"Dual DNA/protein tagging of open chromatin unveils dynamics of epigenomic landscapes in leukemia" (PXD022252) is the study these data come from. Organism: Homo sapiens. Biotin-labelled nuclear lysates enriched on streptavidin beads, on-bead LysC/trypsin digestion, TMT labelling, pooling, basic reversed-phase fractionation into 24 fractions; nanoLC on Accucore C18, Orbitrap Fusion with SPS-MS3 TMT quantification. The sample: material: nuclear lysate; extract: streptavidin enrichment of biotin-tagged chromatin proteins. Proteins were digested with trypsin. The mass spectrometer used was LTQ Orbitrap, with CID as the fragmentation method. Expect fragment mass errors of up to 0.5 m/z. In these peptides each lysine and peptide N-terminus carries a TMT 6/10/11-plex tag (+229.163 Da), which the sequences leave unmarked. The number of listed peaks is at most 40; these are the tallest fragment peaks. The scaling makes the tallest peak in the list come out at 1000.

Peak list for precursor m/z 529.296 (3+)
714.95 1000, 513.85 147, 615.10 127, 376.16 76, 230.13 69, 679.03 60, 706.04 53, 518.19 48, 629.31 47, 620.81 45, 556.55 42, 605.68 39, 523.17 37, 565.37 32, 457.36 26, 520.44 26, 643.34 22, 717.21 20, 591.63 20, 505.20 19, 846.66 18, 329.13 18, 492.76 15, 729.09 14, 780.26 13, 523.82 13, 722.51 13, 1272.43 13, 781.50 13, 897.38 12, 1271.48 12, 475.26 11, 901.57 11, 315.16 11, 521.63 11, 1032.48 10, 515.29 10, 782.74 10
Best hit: VQWYPEGVK, carrying a sodium ion in place of a proton (+21.982 Da) at an undetermined site (confidence 90%)
From protein: (E3-independent) E2 ubiquitin-conjugating enzyme (UBE2O, Q9C0C9); Position in protein: 124-132; Taxon: Homo sapiens; Observed mass: 1584.866 Da
Ion assignments: 329.13 b1, 376.16 y1, 475.26 y2, 523.17 parent-H2O(3+), 565.37 y7(2+), 605.68 b8(2+), 615.10 a3, 629.31 y8(2+), 643.34 b3